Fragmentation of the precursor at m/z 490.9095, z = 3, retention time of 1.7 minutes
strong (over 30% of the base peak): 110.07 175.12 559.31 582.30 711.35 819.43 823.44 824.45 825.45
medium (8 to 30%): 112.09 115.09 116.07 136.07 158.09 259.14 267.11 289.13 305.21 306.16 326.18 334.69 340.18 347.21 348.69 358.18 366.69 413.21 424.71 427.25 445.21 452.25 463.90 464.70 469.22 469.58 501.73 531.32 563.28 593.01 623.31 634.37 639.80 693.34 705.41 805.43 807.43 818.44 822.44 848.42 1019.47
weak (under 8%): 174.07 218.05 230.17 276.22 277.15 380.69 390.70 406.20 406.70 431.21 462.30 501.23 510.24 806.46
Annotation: 110.07 = immonium H | 112.09 = immonium R-NH3 | 136.07 = immonium Y | 158.09 = y1-NH3 | 175.12 = y1 | 277.15 = internal LY | 289.13 = y2-NH3 | 305.21 = cleaved tag | 306.16 = y2 | 380.69 = b4^2+ | 406.20 = internal ELY | 424.71 = y6^2+ | 445.21 = b5^2+ | 452.25 = b1 | 469.22 = y3 | 469.58 = parent-CH4SO^3+ | 501.23 = y8-H2O^2+ | 501.73 = y8-NH3^2+ | 510.24 = y8^2+ | 559.31 = b3-CH4SO | 582.30 = y4 | 623.31 = b3 | 639.80 = b8-H2O^2+ | 693.34 = y5-H2O | 711.35 = y5 | 848.42 = y6 | 1019.47 = y8
Best hit: (+304.21)-M(+15.99)GNHELYMR 0.99
Elemental formula: C56[13C]7H100N16[15N]2O18S2
Theoretical neutral mass: 1469.7080 Da
Precursor mass error: -0.9 ppm
Share of listed intensity explained: 52%
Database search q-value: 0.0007
Termini: one end was not made by the enzyme
Residues the ladder does not order: G2-N3

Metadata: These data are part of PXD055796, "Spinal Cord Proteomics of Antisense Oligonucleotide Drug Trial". The sample analysed here came from Homo sapiens. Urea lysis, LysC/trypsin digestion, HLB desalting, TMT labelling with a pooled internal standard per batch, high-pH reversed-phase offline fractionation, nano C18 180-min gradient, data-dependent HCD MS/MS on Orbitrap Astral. Sample details: run type: fraction series; material: spinal cord tissue; extract: high-pH reversed-phase peptide fraction; fraction: 60. The peptides result from digestion with trypsin. Recorded with HCD fragmentation (instrument: Orbitrap Astral).